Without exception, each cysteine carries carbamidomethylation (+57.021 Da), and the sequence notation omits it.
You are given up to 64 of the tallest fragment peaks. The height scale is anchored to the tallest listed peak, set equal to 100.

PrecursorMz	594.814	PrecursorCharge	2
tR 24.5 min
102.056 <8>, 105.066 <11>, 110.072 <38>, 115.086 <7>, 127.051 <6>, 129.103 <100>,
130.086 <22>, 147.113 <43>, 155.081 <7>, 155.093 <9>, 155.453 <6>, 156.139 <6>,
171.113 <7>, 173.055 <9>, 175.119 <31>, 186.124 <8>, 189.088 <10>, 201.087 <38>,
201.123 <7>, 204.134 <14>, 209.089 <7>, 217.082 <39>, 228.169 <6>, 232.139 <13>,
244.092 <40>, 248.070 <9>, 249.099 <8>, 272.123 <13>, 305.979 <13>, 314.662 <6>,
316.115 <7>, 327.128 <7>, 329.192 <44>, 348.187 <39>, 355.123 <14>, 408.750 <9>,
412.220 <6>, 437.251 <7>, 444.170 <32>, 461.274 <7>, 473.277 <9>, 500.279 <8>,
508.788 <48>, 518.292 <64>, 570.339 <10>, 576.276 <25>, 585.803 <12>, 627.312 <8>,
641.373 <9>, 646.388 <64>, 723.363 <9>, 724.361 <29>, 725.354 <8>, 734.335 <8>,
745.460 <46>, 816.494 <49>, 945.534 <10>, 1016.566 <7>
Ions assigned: 102.06 E immonium, 129.10 y1-H2O, 130.09 y1-NH3, 147.11 y1, 171.11 int. AV, 173.06 b2, 186.12 y2-H2O, 201.09 int. AE, 204.13 y2, 228.17 int. VK, 244.09 b3, 272.12 int. AEA, 316.12 int. DAE, 348.19 y4, 355.12 b4-H2O, 408.75 y9 2+, 412.22 b9-H2O 2+, 444.17 b5, 461.27 y5, 473.28 y10 2+, 500.28 y6-H2O, 508.79 y11 2+, 518.29 y6, 585.80 p-H2O 2+, 646.39 y7, 745.46 y8, 816.49 y9, 945.53 y10, 1016.57 y11
Possible identities:
- GDAEAVKGIGSGK - 99%
Chemical formula: C49H85N15O19
Monoisotopic mass: 1187.6146 Da
Matched intensity: 65%
Cleavages seen: 10 of 12
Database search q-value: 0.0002
From protein: Legumain (LGMN, Q99538)
Residues: 119-131
Taxon: Homo sapiens

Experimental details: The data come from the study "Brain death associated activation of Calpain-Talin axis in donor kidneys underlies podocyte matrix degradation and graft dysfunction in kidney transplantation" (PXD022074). The sample comes from Homo sapiens. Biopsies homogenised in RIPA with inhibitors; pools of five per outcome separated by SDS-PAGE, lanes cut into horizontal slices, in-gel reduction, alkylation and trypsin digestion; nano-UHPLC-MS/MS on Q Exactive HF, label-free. Experimental condition: run type: fraction series; material: kidney cortex biopsy, pooled; fraction: gel slice 16. The digest was prepared with trypsin. Instrument | Q Exactive HF.